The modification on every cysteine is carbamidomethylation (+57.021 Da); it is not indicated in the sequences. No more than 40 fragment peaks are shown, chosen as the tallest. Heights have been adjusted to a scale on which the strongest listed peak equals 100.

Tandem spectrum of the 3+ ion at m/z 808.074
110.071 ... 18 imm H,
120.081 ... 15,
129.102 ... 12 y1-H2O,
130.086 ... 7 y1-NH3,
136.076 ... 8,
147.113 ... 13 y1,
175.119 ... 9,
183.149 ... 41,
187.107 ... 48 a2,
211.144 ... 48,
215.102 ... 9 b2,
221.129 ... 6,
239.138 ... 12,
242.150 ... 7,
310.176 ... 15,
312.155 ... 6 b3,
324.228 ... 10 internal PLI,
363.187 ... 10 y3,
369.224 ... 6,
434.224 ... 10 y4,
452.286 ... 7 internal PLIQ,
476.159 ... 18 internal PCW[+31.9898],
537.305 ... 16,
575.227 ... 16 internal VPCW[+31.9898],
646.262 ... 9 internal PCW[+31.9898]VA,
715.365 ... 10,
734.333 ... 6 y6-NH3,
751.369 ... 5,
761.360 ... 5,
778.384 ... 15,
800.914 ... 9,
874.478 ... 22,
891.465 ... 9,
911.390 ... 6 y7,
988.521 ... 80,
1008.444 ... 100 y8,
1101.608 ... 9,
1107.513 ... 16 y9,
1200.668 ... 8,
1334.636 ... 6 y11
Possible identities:
1. DVPLIQVDAHNIVPCW[+31.9898]VASEK (confidence 90%)
Chemical formula: C107H168N28O34S
Monoisotopic mass: 2421.1998 Da
Bond coverage: 9 of 20
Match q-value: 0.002
Protein match: Deoxyribodipyrimidine photo-lyase (LOC118282024, A0A9R0ETD8)
Position in protein: 240-260
Order taken from the database: D1-V2, L4-H10, N11-I12, C15-V17, S19-E20

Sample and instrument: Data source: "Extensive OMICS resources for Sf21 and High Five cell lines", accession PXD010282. Species in the dataset: Spodoptera frugiperda and Trichoplusia ni. The sample: strain: Sf21; material: cells; extract: tryptic peptides, high pH reversed-phase prefractionated; method: MaxQuant Andromeda peak list, HCD FTMS. The enzyme used for digestion was trypsin. Where isotope peaks gave a fragment's charge, it was converted to its singly charged m/z.